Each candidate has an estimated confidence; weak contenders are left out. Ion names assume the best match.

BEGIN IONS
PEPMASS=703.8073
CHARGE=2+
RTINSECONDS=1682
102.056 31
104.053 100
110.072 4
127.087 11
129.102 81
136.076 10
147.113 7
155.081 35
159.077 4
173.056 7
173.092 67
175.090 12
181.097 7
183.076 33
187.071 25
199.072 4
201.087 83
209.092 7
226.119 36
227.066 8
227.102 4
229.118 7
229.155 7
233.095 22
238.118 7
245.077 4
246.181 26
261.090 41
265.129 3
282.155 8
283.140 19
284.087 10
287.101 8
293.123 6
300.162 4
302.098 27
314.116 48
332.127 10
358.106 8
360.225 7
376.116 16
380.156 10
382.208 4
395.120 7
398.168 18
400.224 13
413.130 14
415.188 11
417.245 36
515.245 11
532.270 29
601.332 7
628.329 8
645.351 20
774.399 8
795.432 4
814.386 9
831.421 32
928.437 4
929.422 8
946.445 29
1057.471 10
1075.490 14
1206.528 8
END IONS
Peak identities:
y2: 246.181
y3: 360.225
y4: 417.245
y5: 532.270
y6: 645.351
y7: 774.399
y8: 831.421
y9: 946.445
y10: 1075.490
y11: 1206.528
b2: 201.087
b3: 332.127
y2-NH3: 229.155
y5-NH3: 515.245
y6-NH3: 628.329
y8-NH3: 814.386
y9-H2O: 928.437
y9-NH3: 929.422
y10-H2O: 1057.471
b2-H2O: 183.076
b3-H2O: 314.116
a1: 102.056
a2: 173.092
internal-GE-CO: 159.077
internal-DG: 173.056
internal-GE: 187.071
internal-ED-H2O: 227.066
internal-ID: 229.118
internal-ME-CO: 233.095
internal-ED: 245.077
internal-ME: 261.090
internal-EDG-H2O: 284.087
internal-DGN: 287.101
internal-EDG: 302.098
internal-MED-H2O: 358.106
internal-MED: 376.116
immonium M: 104.053
Rank 1: EAMEDGEIDGNKV 99%
Formula: C56H91N15O25S; Calculated monoisotopic mass: 1405.6031 Da; Precursor error: -2.2 ppm; Cleavages seen: 10 of 12; Observed mass: 1405.600 Da; Residues whose order the peaks leave open: E1-A2, K12-V13

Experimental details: The material is from Homo sapiens. Shotgun proteomics response profiling was used to study the mechanisms of action of arsenic trioxide and four anticancer metallodrugs in the colon carcinoma cell lines HCT116 and SW480. This dataset holds the cytoplasmic proteome of untreated HCT116 cells, as three biological replicates each injected twice. Conditions of this sample: strain: HCT116; material: cultured cells; extract: cytoplasmic fraction; treatment: untreated; method: shotgun LC-MS/MS, Q Exactive. Peptide fragmentation: HCD.